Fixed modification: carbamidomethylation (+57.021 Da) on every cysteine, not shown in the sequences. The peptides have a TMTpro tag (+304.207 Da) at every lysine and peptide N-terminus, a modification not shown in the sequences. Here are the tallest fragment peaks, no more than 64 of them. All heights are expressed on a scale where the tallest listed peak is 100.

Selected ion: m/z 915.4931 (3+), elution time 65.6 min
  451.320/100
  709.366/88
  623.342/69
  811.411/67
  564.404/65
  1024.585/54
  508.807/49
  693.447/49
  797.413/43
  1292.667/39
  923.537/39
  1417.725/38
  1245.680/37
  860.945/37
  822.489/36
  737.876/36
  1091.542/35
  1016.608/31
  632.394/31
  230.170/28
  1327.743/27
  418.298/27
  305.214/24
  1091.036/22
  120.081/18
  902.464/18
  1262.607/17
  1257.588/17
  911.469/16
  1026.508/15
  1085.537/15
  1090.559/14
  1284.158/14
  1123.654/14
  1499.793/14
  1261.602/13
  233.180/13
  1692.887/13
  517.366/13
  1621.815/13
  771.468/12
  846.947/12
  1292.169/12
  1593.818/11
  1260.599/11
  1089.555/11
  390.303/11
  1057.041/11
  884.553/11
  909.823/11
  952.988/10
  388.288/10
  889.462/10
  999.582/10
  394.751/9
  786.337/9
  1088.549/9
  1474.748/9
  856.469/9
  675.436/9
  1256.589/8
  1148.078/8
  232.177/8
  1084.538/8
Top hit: IVDRIDNDGDGFVTTEELK
Est. probability: 0.99
Molecular formula: C107[13C]14H196N26[15N]4O41
Monoisotopic mass: 2743.4525 Da
Matched intensity: 77%
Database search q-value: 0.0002
Protein's organism: Homo sapiens
Neutral mass: 2743.457 Da
Stretches of unproven order: I5-D6, N7-D8, G9-D10
Annotated peaks: 120.081 imm F, 305.214 tag ion, 390.303 a1, 394.751 b4²⁺, 418.298 b1, 451.320 y1, 508.807 b6²⁺, 517.366 b2, 564.404 y2, 623.342 b8²⁺, 632.394 b3, 675.436 y3-H2O, 693.447 y3, 709.366 b10²⁺, 737.876 b11²⁺, 771.468 b4-NH3, 811.411 b12²⁺, 822.489 y4, 860.945 b13²⁺, 884.553 b5-NH3, 902.464 b14-H2O²⁺, 909.823 p-NH3³⁺, 911.469 b14²⁺, 923.537 y5, 952.988 b15-H2O²⁺, 999.582 b6-NH3, 1016.608 b6, 1024.585 y6, 1026.508 b16²⁺, 1057.041 y16²⁺, 1091.036 b17²⁺, 1091.542 b17²⁺+i, 1123.654 y7, 1245.680 b8, 1327.743 y9, 1417.725 b10, 1474.748 b11, 1499.793 y11, 1593.818 a12, 1621.815 b12

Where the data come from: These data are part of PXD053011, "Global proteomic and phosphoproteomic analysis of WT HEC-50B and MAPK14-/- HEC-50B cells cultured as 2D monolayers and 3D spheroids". This sample is of Homo sapiens origin. Sample details: strain: HEC-50B; material: cells; time: 12 days culture; extract: phosphopeptides (Fe-NTA enrichment); mixed conditions: wild type and MAPK14 knockout, 2D monolayer and 3D spheroid; fraction: 4. Enzyme: trypsin. Precursors were fragmented using HCD; instrument: Orbitrap Exploris 480.